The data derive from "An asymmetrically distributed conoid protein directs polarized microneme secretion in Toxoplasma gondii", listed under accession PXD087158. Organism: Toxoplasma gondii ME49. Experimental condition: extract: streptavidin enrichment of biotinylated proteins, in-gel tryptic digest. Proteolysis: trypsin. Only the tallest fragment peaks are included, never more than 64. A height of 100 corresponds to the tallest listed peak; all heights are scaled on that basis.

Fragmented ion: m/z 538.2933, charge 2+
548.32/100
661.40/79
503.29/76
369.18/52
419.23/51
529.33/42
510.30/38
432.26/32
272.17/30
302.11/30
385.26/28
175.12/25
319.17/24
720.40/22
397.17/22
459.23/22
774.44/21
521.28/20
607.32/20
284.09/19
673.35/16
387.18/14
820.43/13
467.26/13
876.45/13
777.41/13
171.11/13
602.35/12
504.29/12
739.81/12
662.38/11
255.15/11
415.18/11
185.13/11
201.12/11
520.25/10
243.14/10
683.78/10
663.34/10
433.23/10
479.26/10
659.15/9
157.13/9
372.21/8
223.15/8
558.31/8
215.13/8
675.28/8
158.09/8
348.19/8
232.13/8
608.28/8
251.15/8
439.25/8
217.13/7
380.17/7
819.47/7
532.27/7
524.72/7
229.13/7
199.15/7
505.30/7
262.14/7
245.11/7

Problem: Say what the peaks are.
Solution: 158.09 y1-NH3, 175.12 y1, 255.15 y2-NH3, 272.17 y2, 385.26 y3, 387.18 a4, 397.17 b4-H2O, 415.18 b4, 548.32 y4, 661.40 y5

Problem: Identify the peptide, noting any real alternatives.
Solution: EGDILYIPR
Reliability: 0.99

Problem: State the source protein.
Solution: Bifunctional lysine-specific demethylase and histidyl-hydroxylase (TGME49_240840, A0A125YYD8), residues 294 to 302.

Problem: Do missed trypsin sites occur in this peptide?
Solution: No missed sites.